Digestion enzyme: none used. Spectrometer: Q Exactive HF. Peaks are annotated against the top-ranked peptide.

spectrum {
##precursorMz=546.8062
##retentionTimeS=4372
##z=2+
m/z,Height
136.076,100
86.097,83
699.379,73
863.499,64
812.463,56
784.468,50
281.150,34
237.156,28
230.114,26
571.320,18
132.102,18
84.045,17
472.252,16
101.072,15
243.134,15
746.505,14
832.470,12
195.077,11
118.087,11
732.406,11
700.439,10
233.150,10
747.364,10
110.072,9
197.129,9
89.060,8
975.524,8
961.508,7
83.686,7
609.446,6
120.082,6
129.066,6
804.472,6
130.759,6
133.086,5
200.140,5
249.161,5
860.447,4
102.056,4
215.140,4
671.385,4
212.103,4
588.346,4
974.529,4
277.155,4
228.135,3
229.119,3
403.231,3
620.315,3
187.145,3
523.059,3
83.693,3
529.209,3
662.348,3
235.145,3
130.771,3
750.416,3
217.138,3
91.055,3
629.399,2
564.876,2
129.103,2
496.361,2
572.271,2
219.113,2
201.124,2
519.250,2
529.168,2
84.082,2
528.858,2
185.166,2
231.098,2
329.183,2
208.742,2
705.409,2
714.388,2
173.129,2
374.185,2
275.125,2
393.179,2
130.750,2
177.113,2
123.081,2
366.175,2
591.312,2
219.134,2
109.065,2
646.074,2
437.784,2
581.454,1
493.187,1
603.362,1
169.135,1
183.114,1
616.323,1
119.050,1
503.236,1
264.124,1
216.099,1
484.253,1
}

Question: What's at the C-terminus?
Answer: The residue is leucine or isoleucine (L/I).

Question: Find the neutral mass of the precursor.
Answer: 1091.598 Da [(m/z − 1.00728) × 2].

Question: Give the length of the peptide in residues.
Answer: A total of 9 residues.

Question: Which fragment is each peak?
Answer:
y1 +I 132.102
y5 629.399
y6 +A 700.439
y7 +Y 863.499
b2 +TQ 230.114
b3 +Y 393.179
b5 +AR 620.315
b7 +LV 832.470
b8 +E 961.508
y2-H2O 243.134
y8-NH3 974.529
b2-H2O 212.103
b8-H2O 2+ 472.252
a7 804.472
immonium E-H2O 84.045
immonium L/I 86.097
immonium Q 101.072
immonium E 102.056
immonium Y 136.076

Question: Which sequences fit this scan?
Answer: TQYARLVEI
Conf.: secure